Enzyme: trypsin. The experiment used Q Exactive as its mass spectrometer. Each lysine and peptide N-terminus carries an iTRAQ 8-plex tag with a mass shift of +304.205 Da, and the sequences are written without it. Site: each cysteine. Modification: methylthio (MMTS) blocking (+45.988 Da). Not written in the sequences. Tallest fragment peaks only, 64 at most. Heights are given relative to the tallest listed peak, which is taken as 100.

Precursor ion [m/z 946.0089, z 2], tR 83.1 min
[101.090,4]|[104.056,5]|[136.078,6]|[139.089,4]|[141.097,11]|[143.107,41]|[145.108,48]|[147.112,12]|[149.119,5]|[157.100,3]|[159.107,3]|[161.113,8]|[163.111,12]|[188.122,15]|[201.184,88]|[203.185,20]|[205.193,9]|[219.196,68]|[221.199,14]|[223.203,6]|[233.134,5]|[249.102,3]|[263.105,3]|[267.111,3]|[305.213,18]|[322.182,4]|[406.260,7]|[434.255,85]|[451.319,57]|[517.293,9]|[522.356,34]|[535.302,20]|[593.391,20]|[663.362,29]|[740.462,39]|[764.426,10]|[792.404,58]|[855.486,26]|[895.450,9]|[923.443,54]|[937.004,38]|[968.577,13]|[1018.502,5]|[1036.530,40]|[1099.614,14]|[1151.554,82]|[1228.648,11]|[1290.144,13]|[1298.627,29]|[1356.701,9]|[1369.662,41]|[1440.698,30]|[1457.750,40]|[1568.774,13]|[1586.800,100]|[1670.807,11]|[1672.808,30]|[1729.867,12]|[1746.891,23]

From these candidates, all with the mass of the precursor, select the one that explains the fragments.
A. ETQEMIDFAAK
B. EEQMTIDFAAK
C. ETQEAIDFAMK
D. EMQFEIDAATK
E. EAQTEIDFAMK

Option A: ETQEMIDFAAK.

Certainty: 90%
Other candidates: ETQEMLDFAAK: 10%
Explained peaks (top candidate):
- y1, 451.319
- y2, 522.356
- y3, 593.391
- y4, 740.462
- y5, 855.486
- y6, 968.577
- y7, 1099.614
- y8, 1228.648
- y9, 1356.701
- y10, 1457.750
- b1, 434.255
- b2, 535.302
- b3, 663.362
- b4, 792.404
- b5, 923.443
- b6, 1036.530
- b7, 1151.554
- b8, 1298.627
- b9, 1369.662
- b10, 1440.698
- b2-H2O, 517.293
- a1, 406.260
- a5, 895.450
- prec-H2O^2, 937.004
- int DF, 263.105
- tag ion, 305.213